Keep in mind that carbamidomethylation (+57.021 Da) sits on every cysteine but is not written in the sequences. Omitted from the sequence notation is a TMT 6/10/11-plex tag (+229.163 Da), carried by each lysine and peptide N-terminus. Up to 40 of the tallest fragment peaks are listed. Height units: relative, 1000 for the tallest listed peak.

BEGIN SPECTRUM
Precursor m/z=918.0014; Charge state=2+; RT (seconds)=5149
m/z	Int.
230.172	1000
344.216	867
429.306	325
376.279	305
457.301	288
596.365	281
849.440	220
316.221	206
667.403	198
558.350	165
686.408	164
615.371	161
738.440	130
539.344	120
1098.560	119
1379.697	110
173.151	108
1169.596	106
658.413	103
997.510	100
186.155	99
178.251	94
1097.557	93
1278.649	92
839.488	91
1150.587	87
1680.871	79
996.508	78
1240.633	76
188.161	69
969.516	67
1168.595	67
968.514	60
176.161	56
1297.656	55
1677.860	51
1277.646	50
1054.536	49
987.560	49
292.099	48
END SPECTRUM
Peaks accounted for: 376.279 [y1+], 539.344 [y2+], 596.365 [y3+], 667.403 [y4+], 738.440 [y5+], 839.488 [y6+], 1277.646 [y10+], 344.216 [b1+], 457.301 [b2+], 558.350 [b3+], 615.371 [b4+], 686.408 [b5+], 849.440 [b6+], 996.508 [b7+], 1097.557 [b8+], 1168.595 [b9+], 1150.587 [b9-H2O+], 1278.649 [b11-H2O+], 316.221 [a1+], 429.306 [a2+], 658.413 [a5+], 968.514 [a7+], 292.099 [int. GAM[Dioxidation]], 230.172 [intact tag], 969.516 [a7+ iso1], 1098.560 [b8+ iso1]
First choice: NITGAM[Dioxidation]FTAAGYK 90%
Elemental formula: C76[13C]8H133N17[15N]2O24S; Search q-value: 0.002; Protein match: Corrinoid protein DSY3155 (DSY3155, Q24SP8); Residues: 111-123; Protein's organism: Desulfitobacterium hafniense; Measured neutral mass: 1833.988 Da

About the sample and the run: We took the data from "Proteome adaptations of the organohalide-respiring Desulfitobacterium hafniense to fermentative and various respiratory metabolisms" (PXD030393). Sample organism: Desulfitobacterium hafniense DCB-2. Conditions of this sample: strain: DCB-2; material: cells; extract: OFF-Gel peptide fraction; fraction: 12. The digest was prepared with trypsin. Instrument and fragmentation method: Orbitrap Fusion Lumos, HCD.